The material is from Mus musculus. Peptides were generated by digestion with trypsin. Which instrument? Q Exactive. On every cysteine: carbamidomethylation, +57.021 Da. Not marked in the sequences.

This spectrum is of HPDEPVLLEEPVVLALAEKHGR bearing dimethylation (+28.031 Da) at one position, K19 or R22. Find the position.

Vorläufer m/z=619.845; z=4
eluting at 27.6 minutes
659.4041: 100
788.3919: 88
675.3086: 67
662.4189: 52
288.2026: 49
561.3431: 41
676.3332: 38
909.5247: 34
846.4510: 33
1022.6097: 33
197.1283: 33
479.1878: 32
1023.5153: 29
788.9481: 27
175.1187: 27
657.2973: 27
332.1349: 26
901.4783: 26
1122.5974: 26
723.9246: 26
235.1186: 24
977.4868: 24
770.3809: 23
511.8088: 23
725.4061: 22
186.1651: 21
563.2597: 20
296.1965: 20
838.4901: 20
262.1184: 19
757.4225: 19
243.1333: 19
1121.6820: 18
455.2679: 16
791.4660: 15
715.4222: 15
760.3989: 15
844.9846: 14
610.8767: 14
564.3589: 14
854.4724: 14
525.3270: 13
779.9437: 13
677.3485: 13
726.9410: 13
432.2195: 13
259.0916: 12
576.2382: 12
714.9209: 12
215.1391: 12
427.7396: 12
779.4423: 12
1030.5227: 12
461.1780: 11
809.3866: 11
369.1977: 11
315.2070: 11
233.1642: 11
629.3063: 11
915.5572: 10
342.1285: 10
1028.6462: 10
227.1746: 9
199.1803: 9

K19 is the site: HPDEPVLLEEPVVLALAEK[Dimethyl]HGR. ion(s): y1 at 175.1187 and y3 at 369.1977 | fits: K19 | does not fit: R22.

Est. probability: 90%
Fragment annotation: 175.1187: y1 | 369.1977: y3 | 525.3270: y4 | 725.4061: y6 | 838.4901: y7 | 909.5247: y8 | 455.2679: y8 2+ | 1022.6097: y9 | 511.8088: y9 2+ | 1121.6820: y10 | 561.3431: y10 2+ | 610.8767: y11 2+ | 659.4041: y12 2+ | 723.9246: y13 2+ | 844.9846: y15 2+ | 235.1186: b2 | 479.1878: b4 | 576.2382: b5 | 675.3086: b6 | 788.3919: b7 | 901.4783: b8 | 1030.5227: b9 | 714.9209: y13-H2O 2+ | 779.4423: y14-H2O 2+ | 332.1349: b3-H2O | 461.1780: b4-H2O | 657.2973: b6-H2O | 770.3809: b7-H2O | 760.3989: a7 | 197.1283: int PV | 199.1803: int LL-CO | 215.1391: int LE-CO | 227.1746: int LL | 243.1333: int LE | 259.0916: int EE | 296.1965: int PVV | 342.1285: int PDE | 715.4222: y13-H2O 2+ iso1 | 779.9437: y14-H2O 2+ iso1